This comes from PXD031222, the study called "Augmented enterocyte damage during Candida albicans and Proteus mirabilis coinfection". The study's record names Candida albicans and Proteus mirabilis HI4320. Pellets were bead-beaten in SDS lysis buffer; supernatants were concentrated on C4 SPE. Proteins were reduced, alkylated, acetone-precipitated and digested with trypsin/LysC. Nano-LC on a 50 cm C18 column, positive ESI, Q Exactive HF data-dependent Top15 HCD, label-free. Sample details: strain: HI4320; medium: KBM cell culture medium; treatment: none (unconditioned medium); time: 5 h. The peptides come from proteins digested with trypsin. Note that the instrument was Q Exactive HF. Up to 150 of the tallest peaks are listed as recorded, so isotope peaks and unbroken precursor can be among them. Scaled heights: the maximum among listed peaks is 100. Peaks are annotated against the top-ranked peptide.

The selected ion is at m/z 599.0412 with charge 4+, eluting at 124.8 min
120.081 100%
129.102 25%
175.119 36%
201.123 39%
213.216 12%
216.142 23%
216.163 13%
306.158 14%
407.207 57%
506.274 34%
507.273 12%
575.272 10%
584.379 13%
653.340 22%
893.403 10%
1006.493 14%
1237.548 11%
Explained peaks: y1 = 175.12; y2 = 306.16; y3 = 407.21; y4 = 506.27; y5 = 653.34; int(TV) = 201.12; immonium F = 120.08; y4 13C = 507.27
Best match: KDFDDTVAIHPTAAEEFVTMR
Reliability: 0.90
Mods: none; Precursor error: -0.5 ppm; Share of listed intensity explained: 71%; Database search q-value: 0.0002; Order not fixed by the main ion series: K1-E16